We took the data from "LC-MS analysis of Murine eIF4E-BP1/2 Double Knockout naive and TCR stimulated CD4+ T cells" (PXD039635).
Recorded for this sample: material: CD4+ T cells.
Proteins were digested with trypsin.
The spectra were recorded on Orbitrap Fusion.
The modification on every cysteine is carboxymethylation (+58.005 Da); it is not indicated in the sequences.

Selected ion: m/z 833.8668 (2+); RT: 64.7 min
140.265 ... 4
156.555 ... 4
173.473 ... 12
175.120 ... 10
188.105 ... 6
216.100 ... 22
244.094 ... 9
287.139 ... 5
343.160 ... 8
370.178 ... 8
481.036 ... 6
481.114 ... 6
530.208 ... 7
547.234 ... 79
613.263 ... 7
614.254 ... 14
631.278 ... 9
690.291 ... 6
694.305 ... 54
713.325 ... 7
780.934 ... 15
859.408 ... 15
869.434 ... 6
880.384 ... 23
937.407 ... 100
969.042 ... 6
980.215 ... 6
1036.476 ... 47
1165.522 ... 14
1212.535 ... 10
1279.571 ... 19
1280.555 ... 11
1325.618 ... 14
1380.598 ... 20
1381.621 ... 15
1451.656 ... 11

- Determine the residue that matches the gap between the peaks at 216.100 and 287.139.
  The step is 71.039; alanine (A) has residue mass 71.037 and matches it.

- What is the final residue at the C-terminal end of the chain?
  It is arginine (R).

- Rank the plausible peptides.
  NTATNEVGWFPCNR (confidence 99%)

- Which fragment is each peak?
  {"175.120": "y1", "547.234": "y4", "694.305": "y5", "880.384": "y6", "937.407": "y7", "1036.476": "y8", "1165.522": "y9", "1279.571": "y10", "1451.656": "y12", "216.100": "b2", "287.139": "b3", "631.278": "b6", "530.208": "y4-NH3", "370.178": "b4-H2O", "613.263": "b6-H2O", "614.254": "b6-NH3", "188.105": "a2", "244.094": "int NE"}

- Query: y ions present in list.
  y1, y4, y5, y6, y7, y8, y9, y10 and y12.

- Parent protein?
  Proto-oncogene vav (Vav1, P27870), residues 641 to 654.

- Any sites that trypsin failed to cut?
  No site was missed.